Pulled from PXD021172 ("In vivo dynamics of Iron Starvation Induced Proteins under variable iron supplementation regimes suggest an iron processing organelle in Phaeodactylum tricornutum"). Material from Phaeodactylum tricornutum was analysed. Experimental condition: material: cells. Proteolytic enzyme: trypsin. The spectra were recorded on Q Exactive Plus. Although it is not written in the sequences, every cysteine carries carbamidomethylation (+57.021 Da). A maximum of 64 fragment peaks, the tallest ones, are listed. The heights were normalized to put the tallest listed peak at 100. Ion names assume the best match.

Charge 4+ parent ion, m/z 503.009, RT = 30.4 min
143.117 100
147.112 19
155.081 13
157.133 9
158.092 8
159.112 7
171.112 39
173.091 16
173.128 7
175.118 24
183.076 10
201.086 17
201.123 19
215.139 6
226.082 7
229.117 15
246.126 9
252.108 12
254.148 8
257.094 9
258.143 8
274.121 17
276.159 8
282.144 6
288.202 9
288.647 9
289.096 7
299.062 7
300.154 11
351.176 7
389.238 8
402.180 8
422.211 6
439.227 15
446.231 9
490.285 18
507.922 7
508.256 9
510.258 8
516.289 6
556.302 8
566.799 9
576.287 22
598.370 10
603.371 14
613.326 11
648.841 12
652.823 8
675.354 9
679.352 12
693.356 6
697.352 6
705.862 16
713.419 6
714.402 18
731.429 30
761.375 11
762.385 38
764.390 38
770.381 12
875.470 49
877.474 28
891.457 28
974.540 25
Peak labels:
a2: 143.117
y1-NH3: 158.092
b2: 171.112
int(EA-CO): 173.091
int(IS-CO): 173.128
y1: 175.118
int(EA-H2O): 183.076
int(EA): 201.086
int(IS): 201.123
int(VE): 229.117
int(GGH): 252.108
b3-H2O: 282.144
y4++: 288.647
b3: 300.154
int(GGHV): 351.176
y3: 439.227
y9++: 556.302
y4: 576.287
y11++: 613.326
y12++: 648.841
y5: 675.354
y13-NH3++: 697.352
y13++: 705.862
y14-H2O++: 761.375
y6: 762.385
y14++: 770.381
y7: 875.470
y8: 974.540
Top hit: AVEAVENAGGHVISVHYTR
How sure: near certain
Mods: none; Matched intensity: 55%; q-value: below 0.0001; Species: Phaeodactylum tricornutum; Observed mass: 2008.007 Da; Stretches of unproven order: A1-V2, A4-V5, Y17-T18
Likely co-fragmented peptide: LCQITLEK (2+), giving y1 147.112, b2 274.121, y3 389.238, b3 402.180, y4 490.285, y5 603.371, y6 731.429, y7 891.457